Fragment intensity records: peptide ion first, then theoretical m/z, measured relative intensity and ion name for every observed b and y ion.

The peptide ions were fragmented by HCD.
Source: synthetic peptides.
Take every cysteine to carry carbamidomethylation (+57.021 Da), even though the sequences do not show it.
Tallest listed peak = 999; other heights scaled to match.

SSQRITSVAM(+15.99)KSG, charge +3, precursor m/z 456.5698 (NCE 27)
mz[163.071]=41 (y2)
mz[175.071]=214 (b2)
mz[230.119]=77 (b4++)
mz[255.123]=165 (y5++)
mz[286.661]=32 (b5++)
mz[291.166]=216 (y3)
mz[304.657]=141 (y6++)
mz[337.185]=238 (b6++)
mz[348.173]=51 (y7++)
mz[380.701]=102 (b7++)
mz[430.235]=54 (b8++)
mz[438.202]=337 (y4)
mz[459.231]=231 (b4)
mz[509.239]=999 (y5)
mz[533.290]=141 (y10++)
mz[572.315]=148 (b5)
mz[597.319]=567 (y11++)
mz[603.319]=49 (b11++)
mz[608.307]=241 (y6)
mz[640.835]=248 (y12++)
mz[673.363]=248 (b6)
mz[695.339]=392 (y7)
mz[760.395]=495 (b7)
mz[796.387]=149 (y8)
mz[859.463]=96 (b8)

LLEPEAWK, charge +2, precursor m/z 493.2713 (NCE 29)
mz[147.113]=222 (y1)
mz[227.175]=777 (b2)
mz[315.666]=52 (y5++)
mz[333.192]=121 (y2)
mz[356.218]=120 (b3)
mz[404.229]=136 (y3)
mz[436.729]=27 (y7++)
mz[533.272]=51 (y4)
mz[582.313]=42 (b5)
mz[630.325]=999 (y5)
mz[759.367]=909 (y6)
mz[872.451]=291 (y7)

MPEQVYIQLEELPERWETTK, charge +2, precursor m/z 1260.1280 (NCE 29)
mz[147.113]=53 (y1)
mz[229.101]=68 (b2)
mz[248.160]=99 (y2)
mz[349.208]=268 (y3)
mz[358.143]=187 (b3)
mz[478.251]=95 (y4)
mz[486.202]=486 (b4)
mz[585.270]=705 (b5)
mz[664.330]=80 (y5)
mz[748.333]=428 (b6)
mz[820.431]=156 (y6)
mz[861.417]=309 (b7)
mz[949.474]=63 (y7)
mz[967.997]=65 (y15++)
mz[989.476]=130 (b8)
mz[1017.531]=30 (y16++)
mz[1046.526]=999 (y8)
mz[1081.560]=82 (y17++)
mz[1102.560]=107 (b9)
mz[1146.081]=40 (y18++)
mz[1159.611]=280 (y9)
mz[1187.075]=58 (b19++)
mz[1194.608]=58 (y19++)
mz[1231.603]=105 (b10)
mz[1288.653]=231 (y10)
mz[1360.645]=110 (b11)
mz[1417.696]=299 (y11)
mz[1473.729]=50 (b12)
mz[1530.780]=204 (y12)
mz[1658.838]=280 (y13)
mz[1771.922]=133 (y14)
mz[1934.986]=147 (y15)

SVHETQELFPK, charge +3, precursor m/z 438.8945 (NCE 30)
mz[147.113]=148 (y1)
mz[187.108]=31 (b2)
mz[196.121]=7 (y3++)
mz[244.166]=999 (y2)
mz[252.663]=13 (y4++)
mz[277.632]=26 (b5++)
mz[324.167]=123 (b3)
mz[341.661]=29 (b6++)
mz[391.234]=324 (y3)
mz[406.183]=19 (b7++)
mz[453.209]=175 (b4)
mz[504.318]=163 (y4)
mz[554.257]=154 (b5)
mz[564.788]=22 (y9++)
mz[633.361]=167 (y5)
mz[682.315]=75 (b6)
mz[761.419]=12 (y6)
mz[811.358]=110 (b7)
mz[924.442]=15 (b8)

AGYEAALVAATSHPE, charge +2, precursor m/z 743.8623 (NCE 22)
mz[148.060]=125 (y1)
mz[245.113]=288 (y2)
mz[292.129]=70 (b3)
mz[382.172]=138 (y3)
mz[421.172]=180 (b4)
mz[469.204]=151 (y4)
mz[492.209]=239 (b5)
mz[563.246]=399 (b6)
mz[570.252]=384 (y5)
mz[641.289]=486 (y6)
mz[676.330]=549 (b7)
mz[679.833]=64 (y13++)
mz[712.326]=999 (y7)
mz[775.398]=460 (b8)
mz[811.394]=755 (y8)
mz[846.436]=253 (b9)
mz[917.473]=155 (b10)
mz[924.479]=498 (y9)
mz[995.516]=395 (y10)
mz[1066.553]=282 (y11)
mz[1195.595]=96 (y12)
mz[1242.611]=102 (b13)

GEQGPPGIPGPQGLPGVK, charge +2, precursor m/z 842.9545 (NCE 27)
mz[147.113]=20 (y1)
mz[187.071]=22 (b2)
mz[246.181]=5 (y2)
mz[303.203]=9 (y3)
mz[315.130]=21 (b3)
mz[372.151]=45 (b4)
mz[400.255]=274 (y4)
mz[469.204]=26 (b5)
mz[475.277]=15 (y10++)
mz[513.340]=10 (y5)
mz[531.819]=2 (y11++)
mz[566.257]=12 (b6)
mz[570.361]=32 (y6)
mz[608.856]=8 (y13++)
mz[623.278]=32 (b7)
mz[657.382]=581 (y14++)
mz[685.893]=146 (y15++)
mz[698.420]=3 (y7)
mz[736.362]=386 (b8)
mz[749.922]=46 (y16++)
mz[795.472]=30 (y8)
mz[814.444]=2 (y17++)
mz[833.415]=10 (b9)
mz[852.494]=25 (y9)
mz[890.437]=8 (b10)
mz[949.547]=999 (y10)
mz[987.489]=1 (b11)
mz[1062.631]=27 (y11)
mz[1115.548]=7 (b12)
mz[1119.652]=27 (y12)
mz[1172.569]=5 (b13)
mz[1216.705]=86 (y13)
mz[1285.654]=60 (b14)
mz[1313.758]=58 (y14)
mz[1370.779]=40 (y15)
mz[1382.706]=2 (b15)
mz[1439.728]=2 (b16)
mz[1538.796]=6 (b17)

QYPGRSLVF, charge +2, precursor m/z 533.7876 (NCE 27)
mz[166.086]=208 (y1)
mz[265.155]=38 (y2)
mz[292.129]=145 (b2)
mz[388.227]=201 (y7++)
mz[389.182]=5 (b3)
mz[401.714]=15 (b7++)
mz[451.248]=34 (b8++)
mz[469.758]=16 (y8++)
mz[602.305]=2 (b5)
mz[621.372]=4 (y5)
mz[678.393]=34 (y6)
mz[689.337]=3 (b6)
mz[775.446]=999 (y7)
mz[802.421]=34 (b7)
mz[901.489]=40 (b8)
mz[938.509]=15 (y8)

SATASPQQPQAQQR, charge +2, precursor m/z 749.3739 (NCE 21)
mz[159.076]=15 (b2)
mz[175.119]=60 (y1)
mz[260.124]=76 (b3)
mz[303.178]=91 (y2)
mz[331.161]=91 (b4)
mz[418.193]=397 (b5)
mz[431.236]=105 (y3)
mz[492.254]=7 (y8++)
mz[502.273]=83 (y4)
mz[515.246]=22 (b6)
mz[540.781]=999 (y9++)
mz[584.297]=439 (y10++)
mz[619.815]=146 (y11++)
mz[630.332]=24 (y5)
mz[643.305]=83 (b7)
mz[670.339]=241 (y12++)
mz[705.858]=11 (y13++)
mz[727.385]=919 (y6)
mz[771.363]=426 (b8)
mz[855.443]=157 (y7)
mz[868.416]=5 (b9)
mz[983.502]=39 (y8)
mz[996.474]=38 (b10)
mz[1067.512]=48 (b11)
mz[1080.554]=878 (y9)
mz[1167.587]=217 (y10)
mz[1195.570]=40 (b12)
mz[1238.624]=31 (y11)
mz[1323.629]=31 (b13)
mz[1339.671]=5 (y12)

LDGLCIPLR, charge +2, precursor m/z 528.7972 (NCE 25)
mz[175.119]=35 (y1)
mz[229.118]=243 (b2)
mz[286.140]=344 (b3)
mz[288.203]=19 (y2)
mz[329.689]=101 (y5++)
mz[385.256]=585 (y3)
mz[386.231]=28 (y6++)
mz[399.224]=106 (b4)
mz[414.742]=77 (y7++)
mz[472.255]=49 (y8++)
mz[498.340]=305 (y4)
mz[559.254]=84 (b5)
mz[658.370]=999 (y5)
mz[672.339]=54 (b6)
mz[769.391]=6 (b7)
mz[771.455]=66 (y6)
mz[828.476]=394 (y7)
mz[882.475]=3 (b8)
mz[943.503]=191 (y8)

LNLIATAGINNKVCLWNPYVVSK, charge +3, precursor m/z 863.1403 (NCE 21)
mz[228.134]=481 (b2)
mz[234.145]=97 (y2)
mz[333.213]=55 (y3)
mz[341.218]=608 (b3)
mz[432.282]=45 (y4)
mz[454.302]=235 (b4)
mz[496.764]=50 (y8++)
mz[525.340]=107 (b5)
mz[626.387]=55 (b6)
mz[633.321]=61 (y10++)
mz[692.398]=182 (y6)
mz[697.424]=82 (b7)
mz[741.909]=93 (b14++)
mz[798.451]=103 (b15++)
mz[806.441]=163 (y7)
mz[860.946]=119 (y14++)
mz[891.490]=92 (b16++)
mz[917.488]=63 (y15++)
mz[945.998]=586 (y16++)
mz[948.512]=81 (b17++)
mz[981.517]=257 (y17++)
mz[992.520]=131 (y8)
mz[1032.041]=453 (y18++)
mz[1067.559]=999 (y19++)
mz[1105.604]=86 (y9)
mz[1124.101]=343 (y20++)
mz[1180.643]=144 (y21++)
mz[1265.635]=129 (y10)